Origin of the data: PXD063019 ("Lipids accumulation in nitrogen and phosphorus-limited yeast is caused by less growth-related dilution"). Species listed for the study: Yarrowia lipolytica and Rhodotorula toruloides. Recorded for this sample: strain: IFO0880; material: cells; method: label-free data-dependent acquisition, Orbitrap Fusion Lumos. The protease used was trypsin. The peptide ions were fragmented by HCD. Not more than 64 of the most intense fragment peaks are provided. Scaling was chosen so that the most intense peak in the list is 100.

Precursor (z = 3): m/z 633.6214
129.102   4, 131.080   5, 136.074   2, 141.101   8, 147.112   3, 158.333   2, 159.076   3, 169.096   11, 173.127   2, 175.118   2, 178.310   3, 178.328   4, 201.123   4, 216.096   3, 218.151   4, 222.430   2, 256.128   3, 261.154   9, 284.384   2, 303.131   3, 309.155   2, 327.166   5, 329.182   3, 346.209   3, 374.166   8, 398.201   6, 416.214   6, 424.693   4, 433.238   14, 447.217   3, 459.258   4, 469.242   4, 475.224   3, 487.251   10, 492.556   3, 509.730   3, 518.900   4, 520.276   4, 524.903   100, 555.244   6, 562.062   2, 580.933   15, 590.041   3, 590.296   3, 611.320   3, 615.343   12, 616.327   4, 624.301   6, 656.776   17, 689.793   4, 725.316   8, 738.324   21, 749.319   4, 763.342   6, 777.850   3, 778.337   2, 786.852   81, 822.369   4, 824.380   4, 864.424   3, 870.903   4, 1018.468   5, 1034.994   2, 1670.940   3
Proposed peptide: SAPAPPGSTN[Deamidated]GHVYDADNK
How sure: 0.90
PTMs: deamidation on N10; Molecular formula: C80H119N23O31; Calculated mass: 1897.8442 Da; Mass error: -1.0 ppm; Bonds covered: 11 of 18; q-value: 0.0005
Fragment assignments: 129.102 -> y1-18, 131.080 -> y2(2+), 136.074 -> imm. Y, 147.112 -> y1, 159.076 -> b2, 256.128 -> b3, 261.154 -> y2, 309.155 -> b4-18, 327.166 -> b4, 447.217 -> y4, 509.730 -> y9(2+), 580.933 -> y17(3+), 689.793 -> y13(2+), 725.316 -> y6, 738.324 -> y14(2+), 777.850 -> y15-18(2+), 778.337 -> y15-17(2+), 786.852 -> y15(2+), 822.369 -> y16(2+), 824.380 -> y7, 870.903 -> y17(2+), 1018.468 -> y9